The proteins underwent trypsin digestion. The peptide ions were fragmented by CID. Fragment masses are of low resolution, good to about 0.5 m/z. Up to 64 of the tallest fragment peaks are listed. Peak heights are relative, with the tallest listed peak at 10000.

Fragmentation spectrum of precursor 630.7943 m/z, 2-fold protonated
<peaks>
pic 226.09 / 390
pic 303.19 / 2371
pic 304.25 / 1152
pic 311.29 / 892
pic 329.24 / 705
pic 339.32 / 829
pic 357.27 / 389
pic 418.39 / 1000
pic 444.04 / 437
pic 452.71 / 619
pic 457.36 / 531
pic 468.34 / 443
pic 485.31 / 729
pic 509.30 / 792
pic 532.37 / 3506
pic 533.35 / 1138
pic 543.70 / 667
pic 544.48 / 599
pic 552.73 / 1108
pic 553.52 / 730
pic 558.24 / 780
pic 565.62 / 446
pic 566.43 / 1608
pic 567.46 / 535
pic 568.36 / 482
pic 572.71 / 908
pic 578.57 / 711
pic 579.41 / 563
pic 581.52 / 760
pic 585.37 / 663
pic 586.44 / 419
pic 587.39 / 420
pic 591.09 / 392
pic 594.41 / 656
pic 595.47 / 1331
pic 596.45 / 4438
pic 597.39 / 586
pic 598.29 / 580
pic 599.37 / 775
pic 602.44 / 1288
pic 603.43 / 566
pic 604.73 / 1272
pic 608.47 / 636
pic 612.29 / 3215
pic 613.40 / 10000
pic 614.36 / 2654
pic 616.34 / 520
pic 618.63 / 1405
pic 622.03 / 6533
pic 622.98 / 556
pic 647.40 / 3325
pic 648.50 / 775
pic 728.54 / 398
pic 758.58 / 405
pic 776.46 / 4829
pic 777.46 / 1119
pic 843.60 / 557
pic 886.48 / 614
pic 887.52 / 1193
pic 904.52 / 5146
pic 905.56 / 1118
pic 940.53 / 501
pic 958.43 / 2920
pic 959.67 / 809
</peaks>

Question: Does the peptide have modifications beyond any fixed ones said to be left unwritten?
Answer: Nope.

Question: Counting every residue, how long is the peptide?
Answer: Residues: 11.

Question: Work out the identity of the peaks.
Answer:
- 303.19: y2
- 418.39: y3
- 533.35: y4
- 647.40: y5
- 776.46: y6
- 904.52: y7
- 509.30: y8++
- 581.52: y10++
- 357.27: b4
- 485.31: b5
- 728.54: b7
- 843.60: b8
- 958.43: b9
- 886.48: y7-H2O
- 887.52: y7-NH3
- 339.32: b4-H2O
- 468.34: b5-NH3
- 596.45: b6-H2O
- 940.53: b9-H2O
- 329.24: a4
- 457.36: a5
- 622.03: prec-H2O++
- 648.50: y5 isotope
- 777.46: y6 isotope
- 905.56: y7 isotope

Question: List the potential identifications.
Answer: VGSIQENDDQR, probability 99%

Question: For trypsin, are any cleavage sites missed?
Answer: No, none.

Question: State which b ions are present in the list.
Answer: b4, b5, b7, b8 and b9.

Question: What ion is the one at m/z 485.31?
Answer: The identity of the m/z 485.31 peak is b5: the first 5 residues (VGSIQ), charge 1+.